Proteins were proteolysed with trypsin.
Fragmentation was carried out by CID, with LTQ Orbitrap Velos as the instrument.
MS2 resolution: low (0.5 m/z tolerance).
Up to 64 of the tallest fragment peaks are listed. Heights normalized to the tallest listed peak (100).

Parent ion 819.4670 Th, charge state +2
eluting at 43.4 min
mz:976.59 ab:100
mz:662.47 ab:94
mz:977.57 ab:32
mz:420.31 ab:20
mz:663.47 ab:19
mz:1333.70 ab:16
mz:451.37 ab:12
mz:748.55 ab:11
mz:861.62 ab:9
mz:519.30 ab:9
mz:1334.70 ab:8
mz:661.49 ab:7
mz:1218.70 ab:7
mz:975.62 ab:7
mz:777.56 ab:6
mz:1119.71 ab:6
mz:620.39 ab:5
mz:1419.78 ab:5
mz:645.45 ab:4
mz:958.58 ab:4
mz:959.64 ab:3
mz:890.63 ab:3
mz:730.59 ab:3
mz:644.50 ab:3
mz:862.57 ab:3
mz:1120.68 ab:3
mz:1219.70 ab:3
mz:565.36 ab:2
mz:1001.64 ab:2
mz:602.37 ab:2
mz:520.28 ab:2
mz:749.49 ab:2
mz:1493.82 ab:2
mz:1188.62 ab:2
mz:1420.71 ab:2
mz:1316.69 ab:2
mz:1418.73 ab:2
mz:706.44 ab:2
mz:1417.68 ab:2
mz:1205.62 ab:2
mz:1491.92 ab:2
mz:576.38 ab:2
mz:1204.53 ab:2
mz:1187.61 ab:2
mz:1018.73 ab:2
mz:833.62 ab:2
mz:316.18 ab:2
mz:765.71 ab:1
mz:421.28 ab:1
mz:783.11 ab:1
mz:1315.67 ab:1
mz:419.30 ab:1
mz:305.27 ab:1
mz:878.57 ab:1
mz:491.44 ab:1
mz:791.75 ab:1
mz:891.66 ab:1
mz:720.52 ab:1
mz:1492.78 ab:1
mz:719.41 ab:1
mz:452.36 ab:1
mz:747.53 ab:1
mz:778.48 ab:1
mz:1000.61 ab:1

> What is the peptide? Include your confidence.
(+304.21)-DVTQLDPNK(+304.21)
Estimated probability: 0.99

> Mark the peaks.
b6 (976.59), y3 (662.47), b6+i (977.57), b1 (420.31), y3+i (663.47), y1 (451.37), b4 (748.55), b5 (861.62), b2 (519.30), y8 (1218.70), y4 (777.56), y7 (1119.71), b3 (620.39), y3-NH3 (645.45), b6-H2O (958.58), y5 (890.63), b4-H2O (730.59), y3-H2O (644.50), b5+i (862.57), y7+i (1120.68), y8+i (1219.70), y2 (565.36), y6-NH3 (1001.64), b3-H2O (602.37), b2+i (520.28), b4+i (749.49), b1+i (421.28), y5+i (891.66), y1+i (452.36), y4+i (778.48)

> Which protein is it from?
FAS-associated factor 1 (Faf1, Q924K2, Rattus norvegicus), residues 622 to 630.

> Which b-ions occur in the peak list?
b1, b2, b3, b4, b5 and b6.

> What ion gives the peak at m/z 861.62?
Peak at m/z 861.62, assigned b5: the first 5 residues (DVTQL), charge 1+.